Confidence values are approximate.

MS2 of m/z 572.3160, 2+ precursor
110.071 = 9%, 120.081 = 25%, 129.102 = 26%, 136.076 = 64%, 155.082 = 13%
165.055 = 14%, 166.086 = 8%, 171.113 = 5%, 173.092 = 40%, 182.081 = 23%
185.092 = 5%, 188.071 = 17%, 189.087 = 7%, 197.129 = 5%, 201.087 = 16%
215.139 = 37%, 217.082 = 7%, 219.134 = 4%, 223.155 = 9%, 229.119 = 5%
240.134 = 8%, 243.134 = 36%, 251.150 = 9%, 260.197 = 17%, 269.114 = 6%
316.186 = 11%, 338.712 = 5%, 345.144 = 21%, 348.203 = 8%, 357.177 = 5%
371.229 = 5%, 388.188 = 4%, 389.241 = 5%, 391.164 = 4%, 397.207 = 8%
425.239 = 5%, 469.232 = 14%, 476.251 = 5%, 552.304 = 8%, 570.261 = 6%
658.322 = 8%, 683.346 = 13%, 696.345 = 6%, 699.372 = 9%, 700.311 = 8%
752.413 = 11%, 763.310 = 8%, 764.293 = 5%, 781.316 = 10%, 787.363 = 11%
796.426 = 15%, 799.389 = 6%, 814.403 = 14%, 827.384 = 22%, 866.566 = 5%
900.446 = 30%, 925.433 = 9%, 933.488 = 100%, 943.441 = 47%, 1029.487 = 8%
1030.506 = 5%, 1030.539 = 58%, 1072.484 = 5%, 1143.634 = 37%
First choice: IPHILKEMY (prob. 99%)
Chemical formula: C54H86N12O13S | Calculated monoisotopic mass: 1142.6158 Da | Intensity explained: 31% | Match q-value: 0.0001 | Source protein: Eukaryotic translation initiation factor 5 (EIF5, P55010) | Location: 333-341 | Protein's organism: Homo sapiens | Neutral mass: 1142.617 Da
Assignments: y1 182.081, y4 570.261, y5 683.346, y6 796.426, y7 933.488, y8 1030.539, b3 348.203, internal LKE 371.229, H immonium 110.071, Y immonium 136.076
Likely also present: AEEDFYEKL/2 at m/z 572.26, with b2 201.087, y2 260.197, y3 389.241, y4 552.304, y5 699.372, y6 814.403, y7 943.441, y8 1072.484

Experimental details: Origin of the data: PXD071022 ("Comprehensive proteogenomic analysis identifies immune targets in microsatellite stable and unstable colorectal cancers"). The origin of the sample is Homo sapiens. Sample conditions: material: primary tumor tissue (sigmoid colon); clinical group: colon adenocarcinoma; extract: HLA class I peptides (W6/32 immunoprecipitation). Enzyme: none (no digestion step). Acquisition was done on Orbitrap Ascend.